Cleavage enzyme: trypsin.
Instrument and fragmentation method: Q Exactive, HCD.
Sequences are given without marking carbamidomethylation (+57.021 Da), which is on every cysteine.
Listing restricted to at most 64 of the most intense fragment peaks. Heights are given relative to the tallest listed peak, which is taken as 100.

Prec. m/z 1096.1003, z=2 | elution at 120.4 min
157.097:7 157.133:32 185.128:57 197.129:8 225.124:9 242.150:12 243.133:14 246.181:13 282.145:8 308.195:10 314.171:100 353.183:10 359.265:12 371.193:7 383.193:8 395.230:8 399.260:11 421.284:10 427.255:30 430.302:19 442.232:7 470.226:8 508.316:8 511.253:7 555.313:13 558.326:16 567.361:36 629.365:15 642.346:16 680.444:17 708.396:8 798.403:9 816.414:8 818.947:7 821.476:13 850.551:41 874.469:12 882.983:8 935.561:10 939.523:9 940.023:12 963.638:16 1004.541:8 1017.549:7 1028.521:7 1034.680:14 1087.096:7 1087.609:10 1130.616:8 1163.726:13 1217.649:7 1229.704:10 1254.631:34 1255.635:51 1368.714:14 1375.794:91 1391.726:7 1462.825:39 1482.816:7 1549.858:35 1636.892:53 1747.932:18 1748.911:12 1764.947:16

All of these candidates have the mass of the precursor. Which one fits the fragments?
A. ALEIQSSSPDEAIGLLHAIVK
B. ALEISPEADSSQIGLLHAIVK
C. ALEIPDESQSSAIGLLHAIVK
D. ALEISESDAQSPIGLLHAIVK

Answer: A
Matches (b and y ions) = 22 for A, 13 for B, 14 for C and 13 for D.

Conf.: 99%
Fragment annotation:
| m/z | ion |
|---|---|
| 157.133 | a2 |
| 185.128 | b2 |
| 225.124 | int(LE-H2O) |
| 242.150 | int(IQ) |
| 243.133 | int(LE) |
| 246.181 | y2 |
| 314.171 | b3 |
| 353.183 | int(EIQ-H2O) |
| 359.265 | y3 |
| 371.193 | int(EIQ) |
| 399.260 | a4 |
| 427.255 | b4 |
| 430.302 | y4 |
| 555.313 | b5 |
| 567.361 | y5 |
| 642.346 | b6 |
| 680.444 | y6 |
| 798.403 | b8-H2O |
| 816.414 | b8 |
| 818.947 | y16²⁺ |
| 850.551 | y8 |
| 874.469 | y17-NH3²⁺ |
| 882.983 | y17²⁺ |
| 939.523 | y18²⁺ |
| 940.023 | y18²⁺ M+1 |
| 963.638 | y9 |
| 1034.680 | y10 |
| 1087.096 | parent-H2O²⁺ |
| 1375.794 | y13 |
| 1462.825 | y14 |
| 1549.858 | y15 |
| 1636.892 | y16 |
| 1747.932 | y17-NH3 |
| 1764.947 | y17 |